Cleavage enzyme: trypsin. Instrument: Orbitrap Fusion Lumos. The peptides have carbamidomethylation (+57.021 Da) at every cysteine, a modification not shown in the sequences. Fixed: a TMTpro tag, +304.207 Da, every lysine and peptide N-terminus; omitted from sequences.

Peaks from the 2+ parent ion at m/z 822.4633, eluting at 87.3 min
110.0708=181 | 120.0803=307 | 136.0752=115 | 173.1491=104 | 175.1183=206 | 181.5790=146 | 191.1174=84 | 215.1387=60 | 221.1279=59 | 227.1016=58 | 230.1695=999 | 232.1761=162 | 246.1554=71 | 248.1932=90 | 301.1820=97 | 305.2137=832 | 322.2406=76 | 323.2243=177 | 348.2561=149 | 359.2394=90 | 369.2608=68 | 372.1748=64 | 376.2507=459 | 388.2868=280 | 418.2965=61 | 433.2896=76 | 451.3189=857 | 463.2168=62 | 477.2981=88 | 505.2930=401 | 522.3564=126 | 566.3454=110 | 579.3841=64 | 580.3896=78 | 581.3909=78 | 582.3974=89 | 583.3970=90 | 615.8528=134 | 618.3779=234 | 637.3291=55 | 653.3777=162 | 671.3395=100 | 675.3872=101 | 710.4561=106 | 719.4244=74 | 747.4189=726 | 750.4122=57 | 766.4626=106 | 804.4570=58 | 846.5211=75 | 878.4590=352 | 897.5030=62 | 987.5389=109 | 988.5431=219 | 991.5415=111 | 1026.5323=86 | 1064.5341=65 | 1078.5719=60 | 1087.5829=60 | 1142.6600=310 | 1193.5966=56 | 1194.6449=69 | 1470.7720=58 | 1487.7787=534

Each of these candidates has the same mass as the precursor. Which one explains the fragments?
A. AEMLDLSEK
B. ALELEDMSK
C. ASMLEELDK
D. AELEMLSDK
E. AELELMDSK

Candidate D, AELEMLSDK.

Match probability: 0.99
Ion assignments: {"y1": 451.3189, "tag ion": 305.2137, "b4": 747.4189, "b1": 376.2507, "b2": 505.2930, "b5": 878.4590, "b3": 618.3779, "y3": 653.3777, "a1": 348.2561, "b6": 991.5415, "y2": 566.3454, "y4": 766.4626, "a2": 477.2981, "a4": 719.4244, "ELE internal": 372.1748, "y5": 897.5030, "b7": 1078.5719, "b8": 1193.5966}